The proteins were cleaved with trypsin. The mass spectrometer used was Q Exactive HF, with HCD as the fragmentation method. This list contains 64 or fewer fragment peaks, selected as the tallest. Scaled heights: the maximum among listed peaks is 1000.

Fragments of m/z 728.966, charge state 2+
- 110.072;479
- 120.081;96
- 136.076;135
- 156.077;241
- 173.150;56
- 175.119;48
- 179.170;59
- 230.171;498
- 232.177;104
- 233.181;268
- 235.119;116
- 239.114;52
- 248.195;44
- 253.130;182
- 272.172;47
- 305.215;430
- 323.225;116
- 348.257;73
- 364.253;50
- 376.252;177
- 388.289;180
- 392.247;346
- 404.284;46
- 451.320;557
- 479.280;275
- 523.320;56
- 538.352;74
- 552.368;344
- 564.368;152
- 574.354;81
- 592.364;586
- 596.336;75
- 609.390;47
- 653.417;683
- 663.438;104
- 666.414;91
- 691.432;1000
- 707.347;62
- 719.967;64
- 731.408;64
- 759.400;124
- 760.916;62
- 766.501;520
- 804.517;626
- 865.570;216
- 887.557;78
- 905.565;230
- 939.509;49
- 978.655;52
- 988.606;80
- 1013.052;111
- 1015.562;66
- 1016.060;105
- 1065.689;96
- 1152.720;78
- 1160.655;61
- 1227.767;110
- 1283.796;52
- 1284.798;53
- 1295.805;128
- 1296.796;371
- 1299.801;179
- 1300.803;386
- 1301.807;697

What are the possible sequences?
[+304.2071]-SSLVITTK[+304.2071] - high

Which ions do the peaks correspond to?
305.215 cleaved tag, 364.253 a1, 392.247 b1, 451.320 y1, 479.280 b2, 552.368 y2, 564.368 a3, 574.354 b3-H2O, 592.364 b3, 653.417 y3, 663.438 a4, 691.432 b4, 719.967 parent-H2O 2+, 766.501 y4, 804.517 b5, 865.570 y5, 887.557 b6-H2O, 905.565 b6, 978.655 y6, 988.606 b7-H2O, 1065.689 y7

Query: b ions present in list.
b1, b2, b3, b4, b5 and b6.

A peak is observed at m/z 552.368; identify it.
It is y2 at m/z 552.368: the last 2 residues (TK), charge 1+.

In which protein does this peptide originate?
Voltage-gated potassium channel subunit beta-1 (KCNAB1, Q14722), residues 163 to 170; number of other genes with the same peptide: 1.

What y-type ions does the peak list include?
y1, y2, y3, y4, y5, y6 and y7.